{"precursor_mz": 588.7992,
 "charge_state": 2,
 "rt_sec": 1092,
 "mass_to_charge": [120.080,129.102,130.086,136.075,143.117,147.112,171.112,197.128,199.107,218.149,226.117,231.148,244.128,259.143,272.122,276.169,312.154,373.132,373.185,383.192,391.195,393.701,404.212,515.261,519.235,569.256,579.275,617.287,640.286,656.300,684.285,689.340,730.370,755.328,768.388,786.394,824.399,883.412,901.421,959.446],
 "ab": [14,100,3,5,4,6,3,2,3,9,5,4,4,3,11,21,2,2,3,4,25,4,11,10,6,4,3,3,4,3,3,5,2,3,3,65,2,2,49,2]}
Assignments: y1 = 147.112, y2 = 218.149, y4 = 404.212, y5 = 519.235, y7 = 689.340, y8 = 786.394, y8^2 = 393.701, y9 = 901.421, y10^2 = 515.261, b2 = 276.169, b3 = 391.195, b9 = 959.446, y1-H2O = 129.102, y1-NH3 = 130.086, y8-H2O = 768.388, y9-H2O = 883.412, b2-NH3 = 259.143, b3-H2O = 373.185, internal VA-CO = 143.117, internal VA = 171.112, internal PV = 197.128, internal KD = 244.128, internal DPV = 312.154, internal ADGE = 373.132, internal DPVA = 383.192, internal PVADGE = 569.256, imm F = 120.080
Putative peptide: FKDPVADGEAK, firm
Mods: none
Chemical formula: C52H81N13O18
Backbone bonds with an ion: 8 of 10
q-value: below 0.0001
Precursor neutral mass: 1175.584 Da
Order not fixed by the main ion series: V5-A6, G8-E9

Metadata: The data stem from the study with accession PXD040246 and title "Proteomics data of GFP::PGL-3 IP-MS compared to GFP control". The sample material stems from Caenorhabditis elegans. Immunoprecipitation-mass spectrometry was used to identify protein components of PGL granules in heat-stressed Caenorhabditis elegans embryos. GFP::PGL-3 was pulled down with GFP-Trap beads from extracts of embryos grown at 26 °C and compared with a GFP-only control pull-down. The sample: material: embryos; treatment: heat stress (26 °C); extract: GFP-Trap immunoprecipitation. Enzyme used for proteolysis: trypsin. For these measurements the instrument was Orbitrap Exploris 480 and fragmentation was done by HCD.